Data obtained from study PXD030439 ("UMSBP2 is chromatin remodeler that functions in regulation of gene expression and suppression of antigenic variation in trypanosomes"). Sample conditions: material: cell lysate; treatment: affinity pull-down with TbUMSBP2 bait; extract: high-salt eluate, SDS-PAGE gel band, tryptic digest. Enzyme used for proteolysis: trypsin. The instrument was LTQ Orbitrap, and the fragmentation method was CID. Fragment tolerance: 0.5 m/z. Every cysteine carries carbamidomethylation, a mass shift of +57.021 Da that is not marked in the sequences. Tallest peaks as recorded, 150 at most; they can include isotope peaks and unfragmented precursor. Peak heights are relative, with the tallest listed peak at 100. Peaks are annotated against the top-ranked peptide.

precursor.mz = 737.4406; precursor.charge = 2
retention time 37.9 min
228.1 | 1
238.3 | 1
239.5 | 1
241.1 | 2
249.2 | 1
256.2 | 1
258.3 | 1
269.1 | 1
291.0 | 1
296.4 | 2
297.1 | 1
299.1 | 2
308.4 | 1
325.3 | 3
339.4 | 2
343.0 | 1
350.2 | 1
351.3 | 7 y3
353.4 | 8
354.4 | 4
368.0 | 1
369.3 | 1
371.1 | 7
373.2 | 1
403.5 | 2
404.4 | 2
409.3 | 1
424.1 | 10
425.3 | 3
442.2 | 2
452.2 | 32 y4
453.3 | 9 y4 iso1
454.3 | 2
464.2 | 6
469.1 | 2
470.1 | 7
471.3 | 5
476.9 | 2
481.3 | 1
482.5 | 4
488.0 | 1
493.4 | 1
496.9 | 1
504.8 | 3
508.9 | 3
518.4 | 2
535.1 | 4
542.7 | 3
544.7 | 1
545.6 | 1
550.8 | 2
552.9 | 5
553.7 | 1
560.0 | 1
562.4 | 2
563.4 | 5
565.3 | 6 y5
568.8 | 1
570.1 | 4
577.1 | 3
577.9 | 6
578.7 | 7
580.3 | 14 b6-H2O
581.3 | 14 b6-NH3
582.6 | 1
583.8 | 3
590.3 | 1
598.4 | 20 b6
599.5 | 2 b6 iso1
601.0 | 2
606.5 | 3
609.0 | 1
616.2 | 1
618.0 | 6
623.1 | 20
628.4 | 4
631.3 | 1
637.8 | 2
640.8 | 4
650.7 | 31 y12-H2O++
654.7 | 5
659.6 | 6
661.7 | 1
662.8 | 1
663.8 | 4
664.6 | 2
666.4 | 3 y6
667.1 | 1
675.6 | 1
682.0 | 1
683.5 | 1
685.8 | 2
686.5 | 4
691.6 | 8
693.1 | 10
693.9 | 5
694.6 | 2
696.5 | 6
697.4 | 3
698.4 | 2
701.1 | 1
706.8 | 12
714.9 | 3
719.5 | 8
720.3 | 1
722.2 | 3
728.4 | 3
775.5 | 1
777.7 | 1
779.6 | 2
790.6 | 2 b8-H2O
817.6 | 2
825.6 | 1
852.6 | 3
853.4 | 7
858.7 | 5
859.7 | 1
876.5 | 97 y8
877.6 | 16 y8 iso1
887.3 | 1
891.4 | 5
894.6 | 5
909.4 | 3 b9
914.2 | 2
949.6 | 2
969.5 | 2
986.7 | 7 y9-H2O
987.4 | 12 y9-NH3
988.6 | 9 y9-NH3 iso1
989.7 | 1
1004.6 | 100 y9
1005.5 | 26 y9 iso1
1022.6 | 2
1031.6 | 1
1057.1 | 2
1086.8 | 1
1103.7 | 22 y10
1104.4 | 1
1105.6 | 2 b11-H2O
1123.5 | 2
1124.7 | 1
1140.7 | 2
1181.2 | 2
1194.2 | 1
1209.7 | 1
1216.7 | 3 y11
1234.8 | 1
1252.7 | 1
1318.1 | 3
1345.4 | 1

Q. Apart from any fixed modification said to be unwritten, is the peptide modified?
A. No, none to report.

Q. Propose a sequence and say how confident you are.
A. VGTLVQPLTLTFGK (prob. 99%)